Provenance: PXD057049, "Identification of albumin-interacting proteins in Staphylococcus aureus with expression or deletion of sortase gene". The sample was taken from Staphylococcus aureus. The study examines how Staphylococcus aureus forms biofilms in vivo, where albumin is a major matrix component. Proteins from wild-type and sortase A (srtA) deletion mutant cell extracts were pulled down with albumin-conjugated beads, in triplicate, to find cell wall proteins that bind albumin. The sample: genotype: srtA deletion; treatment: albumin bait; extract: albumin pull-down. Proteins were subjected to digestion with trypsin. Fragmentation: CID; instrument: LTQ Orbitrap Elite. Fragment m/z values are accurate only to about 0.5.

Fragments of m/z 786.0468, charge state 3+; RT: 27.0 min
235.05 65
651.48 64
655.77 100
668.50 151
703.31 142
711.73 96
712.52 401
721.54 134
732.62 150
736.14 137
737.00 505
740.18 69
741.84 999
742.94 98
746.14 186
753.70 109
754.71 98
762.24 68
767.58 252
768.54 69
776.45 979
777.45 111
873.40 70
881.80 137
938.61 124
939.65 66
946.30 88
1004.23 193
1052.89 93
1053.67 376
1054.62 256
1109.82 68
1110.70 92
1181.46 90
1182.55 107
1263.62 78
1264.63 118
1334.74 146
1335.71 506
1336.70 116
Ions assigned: 655.77 -> y10^2+, 712.52 -> y11^2+, 881.80 -> y14^2+, 946.30 -> y15^2+, 1004.23 -> y16^2+, 1053.67 -> y17^2+, 1109.82 -> y18^2+
Plausible peptides:
- HLVDEPQNLIKQ(deam)NC(cam)DQFEK, probability 0.20
- HLVDEPQNLIKQNC(cam)DQ(deam)FEK, probability 0.20
- HLVDEPQ(deam)NLIKQNC(cam)DQFEK, probability 0.15
- HLVDEPQN(deam)LIKQNC(cam)DQFEK, probability 0.15
The peaks do not settle the modification site.
Precursor neutral mass: 2355.119 Da